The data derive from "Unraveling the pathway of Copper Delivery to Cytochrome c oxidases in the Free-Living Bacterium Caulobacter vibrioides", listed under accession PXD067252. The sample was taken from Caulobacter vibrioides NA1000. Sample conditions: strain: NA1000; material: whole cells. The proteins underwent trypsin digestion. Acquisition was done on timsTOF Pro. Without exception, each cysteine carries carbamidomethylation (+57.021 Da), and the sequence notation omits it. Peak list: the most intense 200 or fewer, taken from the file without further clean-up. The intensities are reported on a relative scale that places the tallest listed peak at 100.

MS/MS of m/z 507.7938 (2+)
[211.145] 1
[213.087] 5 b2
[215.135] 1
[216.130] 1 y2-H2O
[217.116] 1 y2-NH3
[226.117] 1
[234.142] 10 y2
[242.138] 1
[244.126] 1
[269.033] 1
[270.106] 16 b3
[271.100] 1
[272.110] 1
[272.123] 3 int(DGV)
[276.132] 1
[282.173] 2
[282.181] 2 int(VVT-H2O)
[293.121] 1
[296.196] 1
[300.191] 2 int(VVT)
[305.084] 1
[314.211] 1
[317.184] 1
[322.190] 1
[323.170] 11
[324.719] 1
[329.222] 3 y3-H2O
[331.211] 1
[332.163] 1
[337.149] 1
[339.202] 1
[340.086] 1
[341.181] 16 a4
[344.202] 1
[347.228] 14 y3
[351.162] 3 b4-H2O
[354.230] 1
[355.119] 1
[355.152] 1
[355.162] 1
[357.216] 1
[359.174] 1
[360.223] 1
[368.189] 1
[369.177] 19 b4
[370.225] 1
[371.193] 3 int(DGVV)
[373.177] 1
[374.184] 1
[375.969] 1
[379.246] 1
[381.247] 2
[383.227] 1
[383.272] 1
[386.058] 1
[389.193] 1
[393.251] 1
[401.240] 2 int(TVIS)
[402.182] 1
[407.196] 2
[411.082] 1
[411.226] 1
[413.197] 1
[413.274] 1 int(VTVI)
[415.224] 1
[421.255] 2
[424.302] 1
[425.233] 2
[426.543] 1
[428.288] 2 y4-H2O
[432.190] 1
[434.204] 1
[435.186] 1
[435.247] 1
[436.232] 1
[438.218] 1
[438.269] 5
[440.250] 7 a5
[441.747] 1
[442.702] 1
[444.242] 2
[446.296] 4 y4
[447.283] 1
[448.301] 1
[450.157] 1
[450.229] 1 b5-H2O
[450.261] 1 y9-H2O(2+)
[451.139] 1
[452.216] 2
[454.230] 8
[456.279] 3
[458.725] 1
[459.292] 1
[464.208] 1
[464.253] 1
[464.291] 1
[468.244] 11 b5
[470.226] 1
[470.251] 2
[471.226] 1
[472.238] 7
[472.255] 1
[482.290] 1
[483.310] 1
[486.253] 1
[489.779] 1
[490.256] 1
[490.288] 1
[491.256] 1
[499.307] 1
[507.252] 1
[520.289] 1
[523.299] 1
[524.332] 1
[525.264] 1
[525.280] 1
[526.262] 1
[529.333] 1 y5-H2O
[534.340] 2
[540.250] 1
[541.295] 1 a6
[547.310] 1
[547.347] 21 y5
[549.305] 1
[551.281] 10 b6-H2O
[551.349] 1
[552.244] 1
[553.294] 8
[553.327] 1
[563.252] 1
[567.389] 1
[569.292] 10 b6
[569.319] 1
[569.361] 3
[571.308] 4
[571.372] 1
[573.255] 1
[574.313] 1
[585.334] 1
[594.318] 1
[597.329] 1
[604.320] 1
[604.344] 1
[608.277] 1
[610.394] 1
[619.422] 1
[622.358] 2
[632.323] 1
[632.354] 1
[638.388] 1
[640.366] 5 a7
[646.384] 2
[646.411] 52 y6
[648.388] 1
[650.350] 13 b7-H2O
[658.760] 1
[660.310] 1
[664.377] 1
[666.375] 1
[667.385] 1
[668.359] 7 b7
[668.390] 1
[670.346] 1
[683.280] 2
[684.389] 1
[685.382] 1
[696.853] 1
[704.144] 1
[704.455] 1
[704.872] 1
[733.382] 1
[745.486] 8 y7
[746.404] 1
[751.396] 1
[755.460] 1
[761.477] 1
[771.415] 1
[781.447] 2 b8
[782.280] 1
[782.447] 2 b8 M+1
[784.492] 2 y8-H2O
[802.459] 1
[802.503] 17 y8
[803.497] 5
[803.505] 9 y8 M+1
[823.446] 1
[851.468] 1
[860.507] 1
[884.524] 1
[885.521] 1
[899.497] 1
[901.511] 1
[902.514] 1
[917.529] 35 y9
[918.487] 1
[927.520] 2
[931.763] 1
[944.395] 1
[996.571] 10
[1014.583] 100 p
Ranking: {"PDGVVTVISK": "high"}
PTMs: none | Monoisotopic mass: 1013.5757 Da | Precursor error: -2.6 ppm | Backbone bonds with an ion: 8 of 9 | Protein match: Aerobic-type carbon monoxide dehydrogenase, large subunit CoxL (CCNA_00021, A0A0H3C4A2) | Location: 60-69 | Protein's organism: Caulobacter vibrioides | Cleavage: one end was not made by the enzyme